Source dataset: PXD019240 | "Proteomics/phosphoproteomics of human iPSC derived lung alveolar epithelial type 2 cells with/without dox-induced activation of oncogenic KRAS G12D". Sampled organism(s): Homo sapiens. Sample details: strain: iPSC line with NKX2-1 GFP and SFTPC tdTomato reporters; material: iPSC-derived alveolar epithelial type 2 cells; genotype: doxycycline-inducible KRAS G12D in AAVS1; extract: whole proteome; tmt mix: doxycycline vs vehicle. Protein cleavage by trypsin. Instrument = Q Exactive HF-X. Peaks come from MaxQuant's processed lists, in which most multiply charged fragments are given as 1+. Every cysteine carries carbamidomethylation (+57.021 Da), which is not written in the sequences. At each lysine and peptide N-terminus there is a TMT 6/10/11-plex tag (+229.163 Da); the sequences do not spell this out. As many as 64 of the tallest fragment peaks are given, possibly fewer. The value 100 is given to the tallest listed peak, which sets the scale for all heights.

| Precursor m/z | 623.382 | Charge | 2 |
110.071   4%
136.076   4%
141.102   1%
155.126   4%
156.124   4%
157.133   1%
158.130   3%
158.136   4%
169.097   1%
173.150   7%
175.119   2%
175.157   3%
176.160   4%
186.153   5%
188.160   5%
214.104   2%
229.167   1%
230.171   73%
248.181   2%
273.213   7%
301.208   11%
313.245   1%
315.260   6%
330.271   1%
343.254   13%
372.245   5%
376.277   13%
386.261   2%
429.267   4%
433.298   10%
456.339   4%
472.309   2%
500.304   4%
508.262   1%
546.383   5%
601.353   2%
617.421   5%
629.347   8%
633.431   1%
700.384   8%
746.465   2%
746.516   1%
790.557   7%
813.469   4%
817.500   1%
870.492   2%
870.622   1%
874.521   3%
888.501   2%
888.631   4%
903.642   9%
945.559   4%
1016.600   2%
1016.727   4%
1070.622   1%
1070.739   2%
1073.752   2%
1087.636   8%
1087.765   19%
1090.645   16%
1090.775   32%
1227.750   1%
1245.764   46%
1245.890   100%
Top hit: AAGAEALGK (very high, 99%)
Modified residues: only the fixed ones; Chemical formula: C49[13C]8H98N12[15N]2O16; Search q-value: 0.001; Neutral mass: 1244.749 Da
Matched peaks: tag ion = 230.171; a1 = 273.213; b1 = 301.208; b2 = 372.245; y1 = 376.277; b3 = 429.267; y2 = 433.298; a4 = 472.309; b4 = 500.304; y3 = 546.383; a5 = 601.353; y4 = 617.421; b5 = 629.347; b6 = 700.384; y5 = 746.465; b7 = 813.469; y6 = 817.500; b8 = 870.492; y7 = 874.521; y8 = 945.559; p = 1245.764